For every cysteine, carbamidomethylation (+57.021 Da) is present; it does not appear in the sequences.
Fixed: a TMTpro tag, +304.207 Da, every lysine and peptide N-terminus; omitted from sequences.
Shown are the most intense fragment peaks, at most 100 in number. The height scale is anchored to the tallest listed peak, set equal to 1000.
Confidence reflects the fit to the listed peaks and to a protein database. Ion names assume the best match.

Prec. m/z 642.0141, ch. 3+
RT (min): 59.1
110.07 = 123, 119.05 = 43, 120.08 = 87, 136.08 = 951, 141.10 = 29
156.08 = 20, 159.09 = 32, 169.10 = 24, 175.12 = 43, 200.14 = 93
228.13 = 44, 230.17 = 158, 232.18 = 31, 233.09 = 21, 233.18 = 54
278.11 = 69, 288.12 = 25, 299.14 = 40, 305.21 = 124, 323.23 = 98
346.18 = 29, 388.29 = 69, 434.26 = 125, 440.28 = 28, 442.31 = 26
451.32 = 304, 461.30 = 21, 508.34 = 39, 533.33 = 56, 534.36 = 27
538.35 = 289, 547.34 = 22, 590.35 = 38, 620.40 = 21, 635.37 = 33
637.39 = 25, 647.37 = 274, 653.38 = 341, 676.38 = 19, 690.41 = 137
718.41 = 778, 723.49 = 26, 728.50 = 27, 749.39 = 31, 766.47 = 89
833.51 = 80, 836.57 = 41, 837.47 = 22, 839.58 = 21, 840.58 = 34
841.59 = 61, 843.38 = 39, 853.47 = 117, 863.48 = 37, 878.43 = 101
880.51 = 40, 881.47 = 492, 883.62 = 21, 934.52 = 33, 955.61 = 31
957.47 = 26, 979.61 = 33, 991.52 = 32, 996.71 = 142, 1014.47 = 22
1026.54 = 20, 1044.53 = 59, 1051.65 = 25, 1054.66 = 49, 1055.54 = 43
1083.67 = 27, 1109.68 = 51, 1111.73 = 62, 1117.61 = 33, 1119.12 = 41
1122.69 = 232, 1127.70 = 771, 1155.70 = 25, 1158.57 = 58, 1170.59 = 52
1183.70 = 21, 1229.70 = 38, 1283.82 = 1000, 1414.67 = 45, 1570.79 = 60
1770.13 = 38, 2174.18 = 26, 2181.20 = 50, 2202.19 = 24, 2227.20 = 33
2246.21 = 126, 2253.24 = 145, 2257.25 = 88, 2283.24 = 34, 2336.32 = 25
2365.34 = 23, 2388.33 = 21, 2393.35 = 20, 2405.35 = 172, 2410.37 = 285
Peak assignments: 451.32 [y1]; 538.35 [y2]; 653.38 [y3]; 766.47 [y4]; 880.51 [y5]; 434.26 [b1]; 533.33 [b2]; 590.35 [b3]; 647.37 [b4]; 718.41 [b5]; 881.47 [b6]; 1044.53 [b7]; 1158.57 [b8]; 635.37 [y3-H2O]; 863.48 [y5-NH3]; 1026.54 [y6-NH3]; 690.41 [a5]; 853.47 [a6]; 136.08 [Y immonium]; 305.21 [intact tag]
Ranked matches:
1. EVGGAYYNLDSK, 0.99
Elemental formula: C74[13C]14H136N16[15N]4O27; Monoisotopic mass: 1923.0235 Da; Precursor mass error: -1.6 ppm; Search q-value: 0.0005; Protein: Josephin-1 (Josd1, Q5BJY4); Protein positions: 145-156; Taxon: Rattus norvegicus; Neutral mass: 1923.020 Da

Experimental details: Species sampled: Rattus norvegicus. Sample details: material: hippocampus; time: young adult (8 weeks old at start); tmt mix: ethanol gavage and water gavage rats; fraction: 23. Cleaved with trypsin. Data were collected on Q Exactive HF.